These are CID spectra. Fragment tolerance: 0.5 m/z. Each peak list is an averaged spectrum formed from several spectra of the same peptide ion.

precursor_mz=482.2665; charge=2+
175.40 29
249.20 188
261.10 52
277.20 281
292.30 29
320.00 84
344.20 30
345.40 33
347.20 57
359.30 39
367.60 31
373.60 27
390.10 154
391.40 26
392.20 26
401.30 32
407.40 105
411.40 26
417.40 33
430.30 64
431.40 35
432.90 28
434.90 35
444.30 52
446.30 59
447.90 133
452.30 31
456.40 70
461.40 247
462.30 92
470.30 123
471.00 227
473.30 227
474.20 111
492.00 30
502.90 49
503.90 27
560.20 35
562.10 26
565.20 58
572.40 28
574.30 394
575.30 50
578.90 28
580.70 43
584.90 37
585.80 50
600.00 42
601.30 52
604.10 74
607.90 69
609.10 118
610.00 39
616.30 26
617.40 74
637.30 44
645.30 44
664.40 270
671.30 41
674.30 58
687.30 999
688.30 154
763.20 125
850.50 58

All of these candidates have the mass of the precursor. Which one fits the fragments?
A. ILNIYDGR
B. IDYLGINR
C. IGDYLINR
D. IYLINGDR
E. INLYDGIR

D (IYLINGDR). Matches (b and y ions) = 4 for A, 5 for B, 3 for C, 12 for D and 4 for E.

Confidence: almost certain
Peak labels:
687.30 y6
574.30 y5
277.20 b2
461.40 y4
473.30 precursor-H2O²⁺
249.20 a2
390.10 b3
688.30 y6 iso1
462.30 y4 iso1
617.40 b5
674.30 b6
850.50 y7
347.20 y3
575.30 y5 iso1